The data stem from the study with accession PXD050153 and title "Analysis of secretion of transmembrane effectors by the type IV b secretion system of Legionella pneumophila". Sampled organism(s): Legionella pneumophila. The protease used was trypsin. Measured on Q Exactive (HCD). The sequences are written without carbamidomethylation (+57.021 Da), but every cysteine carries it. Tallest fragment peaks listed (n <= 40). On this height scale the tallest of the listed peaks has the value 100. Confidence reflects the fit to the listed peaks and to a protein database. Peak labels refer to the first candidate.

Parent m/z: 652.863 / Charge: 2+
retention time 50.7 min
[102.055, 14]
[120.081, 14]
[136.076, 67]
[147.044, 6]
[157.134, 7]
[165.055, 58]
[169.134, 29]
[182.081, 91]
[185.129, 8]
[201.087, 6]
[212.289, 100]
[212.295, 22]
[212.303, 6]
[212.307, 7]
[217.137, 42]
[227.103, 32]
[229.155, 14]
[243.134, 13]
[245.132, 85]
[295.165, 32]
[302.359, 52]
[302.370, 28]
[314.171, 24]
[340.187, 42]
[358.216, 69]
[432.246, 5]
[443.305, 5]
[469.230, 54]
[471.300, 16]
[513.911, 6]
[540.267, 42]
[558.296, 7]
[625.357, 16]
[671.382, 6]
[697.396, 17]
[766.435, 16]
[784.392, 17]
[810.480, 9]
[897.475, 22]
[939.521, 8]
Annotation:
182.081 → y1+ +Y
295.165 → y2+ +L
245.132 → b2+ +LM
358.216 → b3+ +L
471.300 → b4+ +L
697.396 → b6+ +PE
810.480 → b7+ +I
939.521 → b8+ +E
217.137 → a2+
443.305 → a4+
314.171 → internal IEA
340.187 → internal LPE
469.230 → internal PEIE
540.267 → internal PEIEA
102.055 → immonium E
136.076 → immonium Y
Best match: LMLLPEIEALY (prob. 99%)
Theoretical neutral mass: 1303.7098 Da
Matched intensity: 55%
Cleavages seen: 8 of 10
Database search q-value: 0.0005
Protein's organism: Legionella pneumophila
Neutral mass: 1303.711 Da